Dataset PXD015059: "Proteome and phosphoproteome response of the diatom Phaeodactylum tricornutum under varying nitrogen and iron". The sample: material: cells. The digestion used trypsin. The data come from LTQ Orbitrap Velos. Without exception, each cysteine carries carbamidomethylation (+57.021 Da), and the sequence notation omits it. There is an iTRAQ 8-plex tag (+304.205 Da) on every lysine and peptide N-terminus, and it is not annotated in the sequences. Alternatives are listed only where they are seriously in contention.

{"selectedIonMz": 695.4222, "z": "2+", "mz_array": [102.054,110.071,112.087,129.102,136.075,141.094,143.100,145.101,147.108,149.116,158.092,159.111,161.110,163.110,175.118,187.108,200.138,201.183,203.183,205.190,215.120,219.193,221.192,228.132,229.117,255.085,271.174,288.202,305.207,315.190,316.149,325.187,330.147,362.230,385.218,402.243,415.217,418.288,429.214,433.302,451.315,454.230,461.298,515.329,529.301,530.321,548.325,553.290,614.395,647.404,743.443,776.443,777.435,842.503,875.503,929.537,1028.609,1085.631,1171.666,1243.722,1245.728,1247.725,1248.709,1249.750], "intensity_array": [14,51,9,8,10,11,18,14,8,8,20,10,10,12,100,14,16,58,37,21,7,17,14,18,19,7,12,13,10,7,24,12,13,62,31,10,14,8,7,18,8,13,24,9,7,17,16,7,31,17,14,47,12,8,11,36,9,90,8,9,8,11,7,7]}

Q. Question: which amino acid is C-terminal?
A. Arginine [R].

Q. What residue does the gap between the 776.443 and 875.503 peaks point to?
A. The gap comes to 99.060. The residue that fits is valine (V), residue mass 99.068.

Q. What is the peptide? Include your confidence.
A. GVSVEVINLR
P(correct): 0.99

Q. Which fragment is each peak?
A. 102.054 -> E immonium; 112.087 -> R-NH3 immonium; 158.092 -> y1-NH3; 159.111 -> internal-VS-CO; 175.118 -> y1; 187.108 -> internal-VS; 200.138 -> internal-IN-CO; 228.132 -> internal-IN; 229.117 -> internal-VE; 271.174 -> y2-NH3; 288.202 -> y2; 316.149 -> internal-SVE; 362.230 -> b1; 385.218 -> y3-NH3; 402.243 -> y3; 415.217 -> internal-VSVE; 433.302 -> a2; 461.298 -> b2; 515.329 -> y4; 530.321 -> b3-H2O; 548.325 -> b3; 614.395 -> y5; 647.404 -> b4; 743.443 -> y6; 776.443 -> b5; 842.503 -> y7; 875.503 -> b6; 929.537 -> y8; 1028.609 -> y9; 1085.631 -> b8-NH3